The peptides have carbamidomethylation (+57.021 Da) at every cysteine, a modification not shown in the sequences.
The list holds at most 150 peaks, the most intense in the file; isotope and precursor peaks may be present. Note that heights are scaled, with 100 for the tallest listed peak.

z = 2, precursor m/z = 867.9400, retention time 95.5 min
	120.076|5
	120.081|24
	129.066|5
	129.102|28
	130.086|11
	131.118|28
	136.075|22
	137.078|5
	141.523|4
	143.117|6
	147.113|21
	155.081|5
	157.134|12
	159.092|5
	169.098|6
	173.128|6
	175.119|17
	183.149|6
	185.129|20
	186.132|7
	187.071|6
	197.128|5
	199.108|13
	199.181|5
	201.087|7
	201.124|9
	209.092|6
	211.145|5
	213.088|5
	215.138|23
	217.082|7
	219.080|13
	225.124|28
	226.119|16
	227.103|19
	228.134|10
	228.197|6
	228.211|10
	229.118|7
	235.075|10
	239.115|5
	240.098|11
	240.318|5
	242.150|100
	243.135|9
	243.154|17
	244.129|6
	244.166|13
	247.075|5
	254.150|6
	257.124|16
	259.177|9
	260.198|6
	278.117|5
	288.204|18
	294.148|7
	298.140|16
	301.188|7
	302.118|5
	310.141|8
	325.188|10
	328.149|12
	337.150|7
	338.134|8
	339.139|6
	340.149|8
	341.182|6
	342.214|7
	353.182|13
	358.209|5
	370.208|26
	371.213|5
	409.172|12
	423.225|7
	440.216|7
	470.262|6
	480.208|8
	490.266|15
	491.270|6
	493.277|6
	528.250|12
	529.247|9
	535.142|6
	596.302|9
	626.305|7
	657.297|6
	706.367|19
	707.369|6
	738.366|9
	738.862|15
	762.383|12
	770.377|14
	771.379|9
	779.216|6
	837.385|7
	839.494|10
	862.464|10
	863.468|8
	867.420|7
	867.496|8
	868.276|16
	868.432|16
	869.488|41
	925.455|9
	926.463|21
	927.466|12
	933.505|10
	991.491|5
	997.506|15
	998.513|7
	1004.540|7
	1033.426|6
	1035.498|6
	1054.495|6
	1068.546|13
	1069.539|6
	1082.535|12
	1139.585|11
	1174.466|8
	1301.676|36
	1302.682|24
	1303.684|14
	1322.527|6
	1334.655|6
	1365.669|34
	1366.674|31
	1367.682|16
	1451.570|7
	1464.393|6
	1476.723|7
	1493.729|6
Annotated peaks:
m/z 242.150: b2
m/z 1301.676: y13-CH4SO
m/z 1365.669: y13
m/z 1366.674: y13 iso1
m/z 225.124: b2-NH3
m/z 129.102: y1-H2O
m/z 370.208: b3
m/z 1302.682: y13-CH4SO iso1
m/z 136.075: immonium Y
m/z 147.113: y1
m/z 926.463: y8
m/z 243.154: b2 iso1
m/z 298.140: internal PEA
m/z 1367.682: y13 iso2
m/z 997.506: y9
m/z 738.862: y14-NH3++
m/z 770.377: y6
m/z 1303.684: y13-CH4SO iso2
m/z 1068.546: y10
m/z 353.182: b3-NH3
m/z 528.250: y4
m/z 927.466: y8 iso1
m/z 1139.585: y11
m/z 130.086: y1-NH3
m/z 862.464: y8-CH4SO
m/z 933.505: y9-CH4SO
m/z 228.134: internal AGV
m/z 771.379: y6 iso1
m/z 596.302: b5
m/z 738.366: b7
m/z 863.468: y8-CH4SO iso1
m/z 301.188: y3-CH4SO
m/z 1004.540: y10-CH4SO
m/z 294.148: y2
m/z 440.216: internal PEAAA
m/z 342.214: a3
m/z 626.305: y12-NH3++
m/z 1476.723: y14-NH3
m/z 998.513: y9 iso1
m/z 1493.729: y14
m/z 657.297: y5
m/z 371.213: b3 iso1
m/z 137.078: immonium Y iso1
Proposed peptide: LQQPEAAAGVLEYAM(ox)K, probability 0.99
Modified residues: oxidation on M15; Elemental formula: C76H123N19O25S; Monoisotopic mass: 1733.8658 Da; Precursor error: -0.2 ppm; Share of listed intensity explained: 46%; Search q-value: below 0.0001; Source protein: Serine/threonine-protein kinase mTOR (MTOR, P42345); Organism: Homo sapiens; Precursor neutral mass: 1733.865 Da; Residues the ladder does not order: L1-Q2, P4-E5, G9-V10, Y13-A14

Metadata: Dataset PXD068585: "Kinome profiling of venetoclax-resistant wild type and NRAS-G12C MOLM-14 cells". The biological source of the sample is Homo sapiens. Digest: trypsin. MS instrument: Q Exactive HF | fragmentation: HCD.